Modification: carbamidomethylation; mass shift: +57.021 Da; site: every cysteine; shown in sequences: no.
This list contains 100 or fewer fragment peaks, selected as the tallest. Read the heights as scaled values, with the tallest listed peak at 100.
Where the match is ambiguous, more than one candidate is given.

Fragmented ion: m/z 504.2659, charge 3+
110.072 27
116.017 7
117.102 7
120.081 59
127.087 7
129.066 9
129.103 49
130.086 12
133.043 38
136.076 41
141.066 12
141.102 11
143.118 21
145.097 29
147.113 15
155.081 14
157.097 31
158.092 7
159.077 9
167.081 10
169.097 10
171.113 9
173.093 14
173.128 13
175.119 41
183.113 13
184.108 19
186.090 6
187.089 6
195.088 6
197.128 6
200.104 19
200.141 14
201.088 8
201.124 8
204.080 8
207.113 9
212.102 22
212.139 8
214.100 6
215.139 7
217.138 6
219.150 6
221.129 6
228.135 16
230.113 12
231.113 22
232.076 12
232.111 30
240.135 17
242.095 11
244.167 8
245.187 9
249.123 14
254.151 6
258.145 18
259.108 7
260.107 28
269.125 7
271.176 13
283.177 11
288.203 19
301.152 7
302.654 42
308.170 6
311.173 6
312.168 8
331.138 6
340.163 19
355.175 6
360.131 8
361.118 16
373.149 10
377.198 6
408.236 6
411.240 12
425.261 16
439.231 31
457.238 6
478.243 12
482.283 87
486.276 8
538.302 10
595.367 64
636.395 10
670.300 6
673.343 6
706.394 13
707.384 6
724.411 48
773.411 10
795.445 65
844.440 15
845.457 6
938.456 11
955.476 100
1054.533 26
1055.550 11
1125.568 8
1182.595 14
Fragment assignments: imm H (110.072), int. AG (129.066), a2 (129.103), imm C(cam) (133.043), int. GT-H2O (141.066), int. AV-CO (143.118), int. TA-CO (145.097), int. TA-H2O (155.081), b2 (157.097), y1-NH3 (158.092), int. GT (159.077), int. AV (171.113), int. TA (173.093), y1 (175.119), int. GH (195.088), int. AGA (200.104), int. AE (201.088), int. CA-CO (204.080), int. GTA-H2O (212.102), int. GAV (228.135), int. GTA (230.113), int. CA (232.076), int. VC-CO (232.111), b3-H2O (240.135), b3 (258.145), int. VC (260.107), y2-NH3 (271.176), y2 (288.203), int. TAGA (301.152), int. IGH (308.170), b4-H2O (311.173), int. CAE (361.118), y3-NH3 (408.236), y3 (425.261), b6-H2O (439.231), b6 (457.238), y8++ (478.243), y4 (482.283), b7-H2O (538.302), y5 (595.367), y6-H2O (706.394), y6-NH3 (707.384), y6 (724.411), y7 (795.445), y8-NH3 (938.456), y8 (955.476), y9 (1054.533), y10 (1125.568), y11 (1182.595)
Likeliest peptide: VGTAGAVCAEIGHLR
Match probability: 0.99
Other contenders: none
Modifications: only the fixed ones
Intensity explained: 65%
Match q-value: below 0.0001
Protein: Non lysosomal glucosylceramidase (EmuJ_000876700, A0A068YFZ6)
Precursor neutral mass: 1509.776 Da
Order not shown by the fragments: V1-G2

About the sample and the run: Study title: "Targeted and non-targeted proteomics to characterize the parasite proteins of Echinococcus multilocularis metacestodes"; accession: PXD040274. Sample: Echinococcus multilocularis. The sample: material: metacestode vesicle tissue; method: nanoLC C18, Q Exactive, data-dependent label-free. The protease used was trypsin. The peptide ions were fragmented by HCD.